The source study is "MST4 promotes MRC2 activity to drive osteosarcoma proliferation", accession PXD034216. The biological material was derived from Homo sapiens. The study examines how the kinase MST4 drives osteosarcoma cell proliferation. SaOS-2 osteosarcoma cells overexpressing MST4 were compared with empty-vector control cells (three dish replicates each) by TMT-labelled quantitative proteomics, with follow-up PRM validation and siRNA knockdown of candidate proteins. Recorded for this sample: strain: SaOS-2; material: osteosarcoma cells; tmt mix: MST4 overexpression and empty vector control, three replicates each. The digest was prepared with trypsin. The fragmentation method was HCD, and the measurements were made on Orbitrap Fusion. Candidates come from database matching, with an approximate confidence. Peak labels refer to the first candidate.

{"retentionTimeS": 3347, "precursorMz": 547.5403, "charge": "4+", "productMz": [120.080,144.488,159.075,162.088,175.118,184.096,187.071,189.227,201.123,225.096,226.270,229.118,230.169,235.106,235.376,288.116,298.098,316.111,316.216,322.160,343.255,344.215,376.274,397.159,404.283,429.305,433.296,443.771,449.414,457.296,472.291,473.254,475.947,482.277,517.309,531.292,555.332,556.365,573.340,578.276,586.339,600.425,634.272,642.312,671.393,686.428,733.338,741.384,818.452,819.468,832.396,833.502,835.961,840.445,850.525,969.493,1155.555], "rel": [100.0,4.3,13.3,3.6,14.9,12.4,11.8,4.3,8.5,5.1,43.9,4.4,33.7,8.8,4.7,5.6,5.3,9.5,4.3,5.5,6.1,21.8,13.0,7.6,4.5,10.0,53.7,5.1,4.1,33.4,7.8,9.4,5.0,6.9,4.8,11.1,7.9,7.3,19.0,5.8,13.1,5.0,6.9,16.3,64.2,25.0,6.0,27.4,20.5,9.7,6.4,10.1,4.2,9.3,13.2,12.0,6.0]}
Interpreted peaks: 120.080 -> imm(F) | 159.075 -> internal TG | 175.118 -> y1 | 187.071 -> internal GE | 201.123 -> internal EV-28 | 229.118 -> internal EV | 230.169 -> tag ion | 288.116 -> internal TGE | 298.098 -> internal C(+57.02)H | 316.111 -> internal GEE | 316.216 -> a1 | 344.215 -> b1 | 429.305 -> a2 | 457.296 -> b2 | 482.277 -> y4 | 556.365 -> b3 | 578.276 -> y10^2+ | 642.312 -> y5 | 671.393 -> b4 | 741.384 -> y6 | 818.452 -> b5 | 840.445 -> y7 | 969.493 -> y8 | 1155.555 -> y10
Best match: (+229.16)-NLVDFLTGEEVVC(+57.02)HVAR - 99%
PTMs: a TMT 6/10/11-plex tag on the N-terminus and carbamidomethylation on C13
Calculated mass: 2186.1357 Da
Mass error: -1.6 ppm
Intensity explained: 56%
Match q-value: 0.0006